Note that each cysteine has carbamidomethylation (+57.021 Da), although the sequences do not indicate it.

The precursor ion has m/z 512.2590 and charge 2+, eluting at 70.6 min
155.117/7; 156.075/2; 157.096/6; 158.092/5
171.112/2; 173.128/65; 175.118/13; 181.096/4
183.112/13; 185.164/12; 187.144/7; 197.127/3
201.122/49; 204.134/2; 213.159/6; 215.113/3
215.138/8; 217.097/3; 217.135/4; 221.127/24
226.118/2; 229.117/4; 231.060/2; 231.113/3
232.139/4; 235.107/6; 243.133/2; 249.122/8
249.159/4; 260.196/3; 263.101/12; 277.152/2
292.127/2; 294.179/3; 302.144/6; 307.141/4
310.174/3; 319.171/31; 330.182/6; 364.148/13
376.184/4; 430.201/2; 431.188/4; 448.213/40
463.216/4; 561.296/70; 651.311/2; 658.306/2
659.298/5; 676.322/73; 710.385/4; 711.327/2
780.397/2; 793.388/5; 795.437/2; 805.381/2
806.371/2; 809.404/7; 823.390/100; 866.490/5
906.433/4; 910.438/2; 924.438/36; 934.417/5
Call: VTFDIESGR
Confidence: confident, 99%
Modifications: none
Theoretical neutral mass: 1022.5033 Da
Cleavages seen: 8 of 8
Precursor neutral mass: 1022.503 Da
Residues whose order the peaks leave open: none
Labelled peaks:
155.117/7 (?); 156.075/2 (?); 157.096/6 (?); 158.092/5 (y1-NH3)
171.112/2 (?); 173.128/65 (a2); 175.118/13 (y1); 181.096/4 (?)
183.112/13 (b2-H2O); 185.164/12 (?); 187.144/7 (?); 197.127/3 (?)
201.122/49 (b2); 204.134/2 (?); 213.159/6 (?); 215.113/3 (y2-NH3)
215.138/8 (internal IE-CO); 217.097/3 (?); 217.135/4 (?); 221.127/24 (internal TF-CO)
226.118/2 (?); 229.117/4 (internal DI); 231.060/2 (?); 231.113/3 (internal TF-H2O)
232.139/4 (y2); 235.107/6 (internal FD-CO); 243.133/2 (internal IE); 249.122/8 (internal TF)
249.159/4 (?); 260.196/3 (?); 263.101/12 (internal FD); 277.152/2 (?)
292.127/2 (?); 294.179/3 (?); 302.144/6 (y3-NH3); 307.141/4 (?)
310.174/3 (?); 319.171/31 (y3); 330.182/6 (b3-H2O); 364.148/13 (internal TFD)
376.184/4 (internal FDI); 430.201/2 (y4-H2O); 431.188/4 (y4-NH3); 448.213/40 (y4)
463.216/4 (b4); 561.296/70 (y5); 651.311/2 (?); 658.306/2 (y6-H2O)
659.298/5 (y6-NH3); 676.322/73 (y6); 710.385/4 (?); 711.327/2 (?)
780.397/2 (?); 793.388/5 (?); 795.437/2 (?); 805.381/2 (y7-H2O)
806.371/2 (y7-NH3); 809.404/7 (?); 823.390/100 (y7); 866.490/5 (?)
906.433/4 (y8-H2O); 910.438/2 (?); 924.438/36 (y8); 934.417/5 (?)

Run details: Proteins were digested with trypsin. The instrument was Q Exactive.